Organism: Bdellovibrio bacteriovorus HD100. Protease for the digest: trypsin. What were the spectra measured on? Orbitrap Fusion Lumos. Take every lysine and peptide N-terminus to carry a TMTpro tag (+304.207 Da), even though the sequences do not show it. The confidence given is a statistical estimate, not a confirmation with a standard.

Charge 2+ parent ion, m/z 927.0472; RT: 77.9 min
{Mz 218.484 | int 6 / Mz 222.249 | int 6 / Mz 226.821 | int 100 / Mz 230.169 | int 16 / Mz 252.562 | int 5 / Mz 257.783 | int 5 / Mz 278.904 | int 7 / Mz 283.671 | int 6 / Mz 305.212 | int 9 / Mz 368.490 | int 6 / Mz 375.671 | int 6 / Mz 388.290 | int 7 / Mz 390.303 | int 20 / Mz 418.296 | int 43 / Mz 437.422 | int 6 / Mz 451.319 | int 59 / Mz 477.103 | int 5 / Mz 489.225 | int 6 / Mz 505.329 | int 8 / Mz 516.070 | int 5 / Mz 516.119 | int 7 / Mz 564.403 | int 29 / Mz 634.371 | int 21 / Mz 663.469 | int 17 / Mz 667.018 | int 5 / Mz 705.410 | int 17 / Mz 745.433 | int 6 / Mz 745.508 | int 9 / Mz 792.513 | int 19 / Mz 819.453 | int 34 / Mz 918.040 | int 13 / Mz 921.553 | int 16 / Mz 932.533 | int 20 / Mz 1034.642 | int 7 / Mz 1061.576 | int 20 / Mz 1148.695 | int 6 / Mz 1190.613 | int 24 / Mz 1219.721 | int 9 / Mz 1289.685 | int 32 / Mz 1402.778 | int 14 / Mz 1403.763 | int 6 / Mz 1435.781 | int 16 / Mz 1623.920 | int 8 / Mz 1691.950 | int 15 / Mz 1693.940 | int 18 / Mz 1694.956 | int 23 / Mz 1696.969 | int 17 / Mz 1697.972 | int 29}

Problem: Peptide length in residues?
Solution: It contains 11 residues.

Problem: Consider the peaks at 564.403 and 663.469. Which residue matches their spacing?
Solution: Peak-to-peak difference 99.066; matches valine (V), residue mass 99.068.

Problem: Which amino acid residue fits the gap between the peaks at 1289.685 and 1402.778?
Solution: A residue mass of 113.084, that of leucine or isoleucine (L/I), matches the observed gap of 113.093.

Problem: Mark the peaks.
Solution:
451.319: y1
564.403: y2
663.469: y3
792.513: y4
921.553: y5
1034.642: y6
1148.695: y7
1219.721: y8
1435.781: y10
418.296: b1
505.329: b2
634.371: b3
705.410: b4
819.453: b5
932.533: b6
1061.576: b7
1190.613: b8
1289.685: b9
1402.778: b10
390.303: a1
918.040: p-18(2+)
305.212: tag ion

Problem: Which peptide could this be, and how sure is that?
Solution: ISEANIEEVIK (prob. 0.99)

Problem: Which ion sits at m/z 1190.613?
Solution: Ion: b8. m/z: 1190.613. Corresponds to the first 8 residues (ISEANIEE), charge 1+.

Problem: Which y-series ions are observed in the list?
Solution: y1, y2, y3, y4, y5, y6, y7, y8 and y10.